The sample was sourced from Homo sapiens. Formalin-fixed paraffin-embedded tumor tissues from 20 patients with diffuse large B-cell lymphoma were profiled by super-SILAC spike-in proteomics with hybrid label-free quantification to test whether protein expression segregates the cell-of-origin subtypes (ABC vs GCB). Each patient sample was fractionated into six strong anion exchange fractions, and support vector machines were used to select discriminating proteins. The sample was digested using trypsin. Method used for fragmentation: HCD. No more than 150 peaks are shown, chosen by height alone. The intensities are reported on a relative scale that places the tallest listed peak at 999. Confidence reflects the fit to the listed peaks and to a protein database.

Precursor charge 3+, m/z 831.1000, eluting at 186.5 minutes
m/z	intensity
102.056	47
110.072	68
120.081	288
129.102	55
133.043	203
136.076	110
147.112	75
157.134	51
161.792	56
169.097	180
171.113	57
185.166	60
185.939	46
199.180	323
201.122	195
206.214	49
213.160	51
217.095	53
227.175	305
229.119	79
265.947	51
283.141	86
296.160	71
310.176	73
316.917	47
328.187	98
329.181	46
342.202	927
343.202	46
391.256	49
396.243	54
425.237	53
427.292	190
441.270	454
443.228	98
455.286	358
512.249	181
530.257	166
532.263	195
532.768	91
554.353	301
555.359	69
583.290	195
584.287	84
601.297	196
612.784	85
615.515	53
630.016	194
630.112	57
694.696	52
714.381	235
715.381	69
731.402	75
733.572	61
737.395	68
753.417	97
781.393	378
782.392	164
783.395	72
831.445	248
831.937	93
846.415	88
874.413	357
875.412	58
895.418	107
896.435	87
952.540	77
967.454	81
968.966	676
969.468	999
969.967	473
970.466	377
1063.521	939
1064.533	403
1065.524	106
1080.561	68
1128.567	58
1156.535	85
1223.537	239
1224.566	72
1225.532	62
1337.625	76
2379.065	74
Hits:
1. ILDIVPPTFSALC[+57.0215]PANPTC[+57.0215]IYK picked at isotope +1 (high)
Mods: carbamidomethylation on C13 and carbamidomethylation on C19
Monoisotopic mass: 2489.2698 Da
Intensity explained: 71%
Bond coverage: 9 of 21
From protein: Nuclear cap-binding protein subunit 1 (NCBP1, Q09161)
Species: Homo sapiens
Measured neutral mass: 2490.278 Da (M+1 peak)
Stretches of unproven order: P6-C13, P14-N16, P17-T18, C19-I20
Annotated peaks: 147.112 y1, 310.176 y2, 583.290 y4, 781.393 y6, 1063.521 y9, 532.263 y9(2+), 968.966 y17(2+), 227.175 b2, 342.202 b3, 455.286 b4, 554.353 b5, 129.102 y1-H2O, 199.180 a2, 427.292 a4, 169.097 internal PA, 185.166 internal IV-CO, 201.122 internal LD-CO, 213.160 internal IV, 229.119 internal LD, 283.141 internal PAN, 296.160 internal PPT, 328.187 internal DIV, 425.237 internal DIVP, 441.270 internal LDIV, 443.228 internal PPTF, 530.257 internal PPTFS, 601.297 internal PPTFSA, 120.081 immonium F, 133.043 immonium C(cam), 136.076 immonium Y, 532.768 y9(2+)+i, 555.359 b5+i, 782.392 y6+i, 783.395 y6+2i, 969.468 y17(2+)+i, 969.967 y17(2+)+2i, 970.466 y17(2+)+3i, 1064.533 y9+i